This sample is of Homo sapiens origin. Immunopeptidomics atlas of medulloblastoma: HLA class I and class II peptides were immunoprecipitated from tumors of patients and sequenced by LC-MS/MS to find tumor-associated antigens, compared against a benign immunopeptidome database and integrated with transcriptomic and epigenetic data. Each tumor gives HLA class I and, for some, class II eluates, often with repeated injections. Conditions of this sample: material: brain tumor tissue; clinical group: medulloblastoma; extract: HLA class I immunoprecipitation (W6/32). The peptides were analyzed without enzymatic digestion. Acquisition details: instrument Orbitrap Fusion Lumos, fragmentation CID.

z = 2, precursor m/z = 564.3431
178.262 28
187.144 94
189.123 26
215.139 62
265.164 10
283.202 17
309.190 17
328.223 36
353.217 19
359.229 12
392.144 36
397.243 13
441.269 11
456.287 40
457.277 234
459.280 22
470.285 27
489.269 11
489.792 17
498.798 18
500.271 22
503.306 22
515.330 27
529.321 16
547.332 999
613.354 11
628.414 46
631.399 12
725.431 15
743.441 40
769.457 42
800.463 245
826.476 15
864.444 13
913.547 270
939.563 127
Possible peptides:
#1 TLIGDIRGIGL (confidence 99%)
Mods: none
Calculated mass: 1126.6710 Da
Precursor mass error: +0.6 ppm
Explained intensity: 52%
Cleavages seen: 9 of 10
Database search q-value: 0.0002
Protein: Ethanolamine-phosphate phospho-lyase (ETNPPL, Q8TBG4)
Neutral mass: 1126.672 Da
Residues whose order the peaks leave open: T1-L2
Peak labels:
y9: 913.547
y8: 800.463
y9(2+): 457.277
b9: 939.563
a2: 187.144
b2: 215.139
y6: 628.414
b7: 769.457
y7: 743.441
b3: 328.223
b9(2+): 470.285
y5: 515.330
y2: 189.123
b5: 500.271
b10(2+): 498.798
b10-H2O(2+): 489.792
y7-H2O: 725.431
b8: 826.476
y4: 359.229
b6: 613.354